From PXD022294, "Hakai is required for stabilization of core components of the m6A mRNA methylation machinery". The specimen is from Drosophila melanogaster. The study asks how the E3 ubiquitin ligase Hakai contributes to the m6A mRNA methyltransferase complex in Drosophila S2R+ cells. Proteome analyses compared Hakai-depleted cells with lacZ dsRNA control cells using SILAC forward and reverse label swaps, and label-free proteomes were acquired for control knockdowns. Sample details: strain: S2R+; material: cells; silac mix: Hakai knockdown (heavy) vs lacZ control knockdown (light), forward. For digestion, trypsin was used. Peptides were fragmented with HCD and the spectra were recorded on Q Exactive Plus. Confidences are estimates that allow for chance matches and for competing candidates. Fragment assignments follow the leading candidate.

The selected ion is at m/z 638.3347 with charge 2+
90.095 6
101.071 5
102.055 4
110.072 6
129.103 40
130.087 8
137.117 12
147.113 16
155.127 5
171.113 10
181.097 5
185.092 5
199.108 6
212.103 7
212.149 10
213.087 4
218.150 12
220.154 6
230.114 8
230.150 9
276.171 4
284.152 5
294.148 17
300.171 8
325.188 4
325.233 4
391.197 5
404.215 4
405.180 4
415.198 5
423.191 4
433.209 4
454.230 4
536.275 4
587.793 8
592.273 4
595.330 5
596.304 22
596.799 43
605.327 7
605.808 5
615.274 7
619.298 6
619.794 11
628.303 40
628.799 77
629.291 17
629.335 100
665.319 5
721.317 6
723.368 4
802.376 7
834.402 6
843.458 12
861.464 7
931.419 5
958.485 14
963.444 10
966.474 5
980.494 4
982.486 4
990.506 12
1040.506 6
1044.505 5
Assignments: 629.335 b_5, 129.103 y_1-H2O, 147.113 y_1, 958.485 y_9, 843.458 y_8, 218.150 y_2, 300.171 b_2-H2O, 130.087 y_1-NH3, 1040.506 b_9-H2O, 415.198 b_3-H2O, 433.209 b_3, 404.215 y_4, 102.055 immonium E
Best hit: (ac)-FKDPVKDGEAK (0.80)
Neutral mass: 1274.655 Da